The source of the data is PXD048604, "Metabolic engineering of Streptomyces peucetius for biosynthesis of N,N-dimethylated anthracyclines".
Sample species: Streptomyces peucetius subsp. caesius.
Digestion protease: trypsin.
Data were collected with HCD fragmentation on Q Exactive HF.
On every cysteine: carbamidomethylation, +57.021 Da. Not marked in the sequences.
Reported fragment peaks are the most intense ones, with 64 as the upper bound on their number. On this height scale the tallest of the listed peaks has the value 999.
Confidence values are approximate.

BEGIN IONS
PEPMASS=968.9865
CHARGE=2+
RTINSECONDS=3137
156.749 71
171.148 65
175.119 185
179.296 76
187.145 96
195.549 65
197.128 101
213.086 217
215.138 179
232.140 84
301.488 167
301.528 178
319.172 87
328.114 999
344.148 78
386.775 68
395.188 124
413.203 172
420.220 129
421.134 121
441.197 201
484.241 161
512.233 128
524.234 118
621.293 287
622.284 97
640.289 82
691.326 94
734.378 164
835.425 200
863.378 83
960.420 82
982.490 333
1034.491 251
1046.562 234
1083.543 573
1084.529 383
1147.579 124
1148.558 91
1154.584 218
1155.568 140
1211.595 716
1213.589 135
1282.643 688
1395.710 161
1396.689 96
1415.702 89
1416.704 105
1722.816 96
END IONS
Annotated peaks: 175.119 = y1 +R, 319.172 = y3 +GS, 420.220 = y4 +T, 621.293 = y6 +SN, 734.378 = y7 +I, 835.425 = y8 +T, 982.490 = y9 +F, 1083.543 = y10 +T, 1154.584 = y11 +A, 1211.595 = y12 +G, 1282.643 = y13 +A, 1395.710 = y14 +L, 1722.816 = y17 +PDD, 215.138 = b2 +IT, 197.128 = b2-H2O, 524.234 = b5-H2O, 1084.529 = b11-H2O, 187.145 = a2, 213.086 = internal PD, 328.114 = internal PDD, 441.197 = internal PDDL, 512.233 = internal PDDLA
ID: ITPDDLAGATFTISNTGSR
Reliability: very high, 99%
Elemental formula: C82H133N23O31 | Intensity explained: 67% | Cleavages seen: 13 of 18 | From protein: Dihydrolipoamide acetyltransferase component of pyruvate dehydrogenase complex (sucB, A0ABY6I6W8) | Protein's organism: Streptomyces peucetius | Measured neutral mass: 1935.958 Da | Residues whose order the peaks leave open: I1-T2, P3-D5, S14-N15, G17-S18